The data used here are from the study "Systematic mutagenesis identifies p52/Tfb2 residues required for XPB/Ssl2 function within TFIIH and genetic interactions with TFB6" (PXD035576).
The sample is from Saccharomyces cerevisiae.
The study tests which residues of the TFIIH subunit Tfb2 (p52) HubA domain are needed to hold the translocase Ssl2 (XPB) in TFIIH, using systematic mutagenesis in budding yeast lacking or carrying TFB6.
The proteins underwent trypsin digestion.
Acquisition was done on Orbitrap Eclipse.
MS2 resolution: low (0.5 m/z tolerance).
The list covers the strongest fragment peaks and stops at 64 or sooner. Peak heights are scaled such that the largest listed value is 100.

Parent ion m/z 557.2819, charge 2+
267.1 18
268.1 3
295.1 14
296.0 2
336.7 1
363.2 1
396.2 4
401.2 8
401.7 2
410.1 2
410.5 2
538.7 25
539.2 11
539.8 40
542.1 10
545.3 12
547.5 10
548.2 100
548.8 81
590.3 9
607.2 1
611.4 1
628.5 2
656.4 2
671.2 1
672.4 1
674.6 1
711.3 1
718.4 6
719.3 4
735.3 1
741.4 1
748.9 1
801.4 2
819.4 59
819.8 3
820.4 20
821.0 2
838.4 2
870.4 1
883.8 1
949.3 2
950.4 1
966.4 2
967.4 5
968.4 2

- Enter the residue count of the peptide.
  9 residues.

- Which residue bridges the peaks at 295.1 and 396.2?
  Here the gap is 101.1, a match for threonine (T) with its residue mass of 101.0.

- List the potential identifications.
  FFTQSNLEK
Confidence: 0.99

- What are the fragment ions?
  548.2: prec-H2O 2+, 819.4: y7, 267.1: a2, 295.1: b2, 590.3: y5, 401.2: y7-H2O 2+, 718.4: y6, 967.4: b8, 396.2: b3, 410.1: y7 2+, 968.4: b8 isotope, 801.4: y7-H2O, 838.4: b7

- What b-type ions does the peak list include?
  b2, b3, b7 and b8.

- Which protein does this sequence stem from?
  Mediator of RNA polymerase II transcription subunit 7 (MED7, Q08278), residues 22 to 30.

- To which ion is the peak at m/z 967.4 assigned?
  The identity of the m/z 967.4 peak is b8: the first 8 residues (FFTQSNLE), charge 1+.